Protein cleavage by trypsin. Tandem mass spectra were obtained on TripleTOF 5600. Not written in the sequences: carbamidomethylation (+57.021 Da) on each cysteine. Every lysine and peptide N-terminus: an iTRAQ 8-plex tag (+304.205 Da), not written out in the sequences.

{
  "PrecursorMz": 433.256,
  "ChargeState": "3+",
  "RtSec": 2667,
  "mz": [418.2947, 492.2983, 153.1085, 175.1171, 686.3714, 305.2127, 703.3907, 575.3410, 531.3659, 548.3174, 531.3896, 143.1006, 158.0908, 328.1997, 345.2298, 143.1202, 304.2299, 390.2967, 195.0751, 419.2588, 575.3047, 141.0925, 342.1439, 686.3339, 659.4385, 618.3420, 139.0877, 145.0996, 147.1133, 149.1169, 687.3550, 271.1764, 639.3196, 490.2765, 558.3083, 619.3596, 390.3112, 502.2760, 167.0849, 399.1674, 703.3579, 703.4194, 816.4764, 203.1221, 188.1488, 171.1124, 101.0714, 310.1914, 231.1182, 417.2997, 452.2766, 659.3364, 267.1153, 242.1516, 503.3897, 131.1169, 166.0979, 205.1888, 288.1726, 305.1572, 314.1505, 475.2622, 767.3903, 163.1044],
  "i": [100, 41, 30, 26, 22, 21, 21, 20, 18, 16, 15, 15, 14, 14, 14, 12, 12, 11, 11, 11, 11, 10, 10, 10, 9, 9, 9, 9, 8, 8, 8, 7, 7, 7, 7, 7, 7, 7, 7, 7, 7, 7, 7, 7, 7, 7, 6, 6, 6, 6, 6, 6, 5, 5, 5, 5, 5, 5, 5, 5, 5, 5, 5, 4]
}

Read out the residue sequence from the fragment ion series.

At charge 3+, a precursor m/z of 433.256 gives a neutral mass of 1296.746 Da.

From the C-terminus, the y series, with water plus one proton (19.018) as its origin:
y1 175.1171: +156.0993 = R
y3 345.2298: +170.1127 = a gap that fits A + V, or G + L/I (order open)
y4 492.2983: +147.0685 = F
y5 639.3196: +147.0213 = M(+15.99)
y6 767.3903: +128.0707 = Q
Step from the last y ion to MH+: 530.36 = tentatively L/I + L/I, after taking off the terminal +304.21

b ions, from the N-terminus, starting at a proton (1.007):
b1 418.2947: +417.2874 = L/I with the terminal +304.21
b2 531.3896: +113.0949 = L/I
b3 659.4385: +128.0489 = Q

Putting the steps together: LLQM[+15.9949]F[170.1127]R. This is not a full sequence. Leu and Ile weigh the same, so both are written L.

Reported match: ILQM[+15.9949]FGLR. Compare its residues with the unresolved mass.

170.1127: GL, 170.106 by calculation
The whole peptide comes to 1296.753 Da, against 1296.746 measured.

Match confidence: 95%
Alternative assignments: LLQM[+15.9949]FGLR: 5%
Assigned peaks under the best match: 101.07 = immonium Q | 158.09 = y1-NH3 | 175.12 = y1 | 271.18 = y2-NH3 | 305.21 = intact tag | 328.20 = y3-NH3 | 345.23 = y3 | 390.30 = a1 | 418.29 = b1 | 475.26 = y4-NH3 | 492.30 = y4 | 503.39 = a2 | 531.39 = b2 | 639.32 = y5 | 659.44 = b3 | 703.39 = y6-CH4SO | 767.39 = y6 | 816.48 = y7-CH4SO